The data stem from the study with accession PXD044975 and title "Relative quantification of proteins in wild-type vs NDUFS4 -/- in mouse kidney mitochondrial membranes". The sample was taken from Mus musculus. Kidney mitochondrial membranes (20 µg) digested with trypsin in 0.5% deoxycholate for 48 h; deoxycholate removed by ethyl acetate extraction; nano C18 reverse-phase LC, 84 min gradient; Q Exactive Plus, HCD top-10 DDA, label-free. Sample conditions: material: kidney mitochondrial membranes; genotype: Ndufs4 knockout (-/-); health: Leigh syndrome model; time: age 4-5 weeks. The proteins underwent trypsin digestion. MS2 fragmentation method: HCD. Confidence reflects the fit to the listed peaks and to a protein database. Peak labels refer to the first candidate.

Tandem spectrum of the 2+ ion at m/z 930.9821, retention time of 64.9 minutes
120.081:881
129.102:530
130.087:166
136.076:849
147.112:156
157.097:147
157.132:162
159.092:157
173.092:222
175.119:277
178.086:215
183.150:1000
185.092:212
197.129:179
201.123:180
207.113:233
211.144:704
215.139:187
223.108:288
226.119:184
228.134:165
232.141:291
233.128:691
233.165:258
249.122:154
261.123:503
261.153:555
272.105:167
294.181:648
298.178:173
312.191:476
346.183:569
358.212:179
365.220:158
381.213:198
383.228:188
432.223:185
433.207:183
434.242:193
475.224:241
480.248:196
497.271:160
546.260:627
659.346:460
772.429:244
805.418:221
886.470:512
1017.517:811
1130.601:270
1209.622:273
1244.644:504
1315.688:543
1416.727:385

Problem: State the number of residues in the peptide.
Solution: Number of residues: 17.

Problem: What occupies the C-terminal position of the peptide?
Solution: R (arginine).

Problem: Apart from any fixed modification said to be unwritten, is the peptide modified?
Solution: No, none.

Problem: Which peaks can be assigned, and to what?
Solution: 175.119 y1 +R, 232.141 y2 +G, 346.183 y3 +N, 475.224 y4 +E, 546.260 y5 +A, 659.346 y6 +L, 772.429 y7 +L, 886.470 y8 +N, 1017.517 y9 +M, 1130.601 y10 +L, 1244.644 y11 +N, 1416.727 y13 +TA, 1315.688 b12, 805.418 y15-NH3^2+, 207.113 a2, 294.181 int PLT-H2O, 298.178 int SPL, 312.191 int PLT, 383.228 int PLTA, 497.271 int PLTAN, 120.081 immonium F

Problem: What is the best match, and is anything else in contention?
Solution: FSPLTANLMNLLAENGR
Reliability: very strong

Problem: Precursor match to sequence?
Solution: Error in ppm: -3.6 (calculated m/z 930.9855).

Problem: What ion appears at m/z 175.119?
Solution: m/z 175.119 is assigned as y1, that is, the last residue (R), charge 1+.

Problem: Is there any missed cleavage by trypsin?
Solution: None present.

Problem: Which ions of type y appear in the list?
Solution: y1, y2, y3, y4, y5, y6, y7, y8, y9, y10, y11 and y13.